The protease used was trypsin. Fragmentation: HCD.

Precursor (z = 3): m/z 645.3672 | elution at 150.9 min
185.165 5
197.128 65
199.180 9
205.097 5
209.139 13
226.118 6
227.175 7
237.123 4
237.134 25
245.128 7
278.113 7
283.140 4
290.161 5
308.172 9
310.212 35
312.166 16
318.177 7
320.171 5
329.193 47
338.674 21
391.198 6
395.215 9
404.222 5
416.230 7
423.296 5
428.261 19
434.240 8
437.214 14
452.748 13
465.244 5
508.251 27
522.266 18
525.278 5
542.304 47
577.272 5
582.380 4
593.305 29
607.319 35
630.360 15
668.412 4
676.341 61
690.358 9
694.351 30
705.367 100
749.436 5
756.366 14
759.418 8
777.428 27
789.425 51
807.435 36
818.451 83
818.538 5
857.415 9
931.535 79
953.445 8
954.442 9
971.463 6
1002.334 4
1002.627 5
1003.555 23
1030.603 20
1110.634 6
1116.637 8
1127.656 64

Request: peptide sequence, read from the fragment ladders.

Precursor m/z = 645.3672, charge = 3+, neutral mass = 1933.080 Da.

In the y series, reading runs from the C-terminus and begins at water plus a proton (19.018):
y 329.193: +310.175 = a gap that this step does not resolve
y 428.261: +99.068 = V
y 542.304: +114.043 = N
y 705.367: +163.063 = Y
y 818.451: +113.084 = L/I
y 931.535: +113.084 = L/I
y 1030.603: +99.068 = V
y 1127.656: +97.053 = P
Subtracting the last y ion from MH+: 806.43 = a gap that this step does not resolve

Reading the b ions from the N-terminus, with a proton (1.007) as the start:
b2 237.134: +236.127 = a gap (could be H + V, in either order)
b3 308.172: +71.038 = A
b4 437.214: +129.042 = E
b5 508.251: +71.037 = A
b6 607.319: +99.068 = V
b7 694.351: +87.032 = S
b8 807.435: +113.084 = L/I
b10 1003.555: +196.120 = a gap (could be P + V, in either order)
b11 1116.637: +113.082 = L/I

Combined: [236.127 Da]AEAVSLPVLLYNV[310.175 Da]. These steps give only the mass of each gap. Any L could be I.

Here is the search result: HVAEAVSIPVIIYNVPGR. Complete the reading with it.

236.127 = HV (calculated 236.127)
310.175 = PGR (calculated 310.175)
Peptide mass: 1933.079 Da (calculated).

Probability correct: 99%
Peak labels: 705.367 y6 | 818.451 y7 | 931.535 y8 | 197.128 internal-PV | 1127.656 y10 | 676.341 b7-H2O | 789.425 b8-H2O | 542.304 y5 | 329.193 y3 | 807.435 b8 | 607.319 b6 | 310.212 internal-IPV | 694.351 b7 | 508.251 b5 | 237.134 b2 | 1003.555 b10 | 338.674 b7-H2O++ | 1030.603 y9 | 428.261 y4 | 312.166 y3-NH3 | 437.214 b4 | 209.139 a2 | 452.748 b9++ | 199.180 internal-II-CO | 308.172 b3 | 395.215 b8-H2O++ | 1116.637 b11 | 278.113 internal-YN | 227.175 internal-II | 1110.634 y10-NH3 | 391.198 internal-IYN | 525.278 y5-NH3 | 423.296 internal-IPVI | 290.161 b3-H2O | 404.222 b8++ | 749.436 y14++
Probably mixed in: KGFTPVFWNTYAGFGNK, charge 3, m/z 645.32; its peaks: 318.177 y3 | 434.240 b4 | 465.244 y4 | 522.266 y5 | 593.305 y6 | 630.360 b6 | 756.366 y7 | 777.428 b7 | 857.415 y8 | 971.463 y9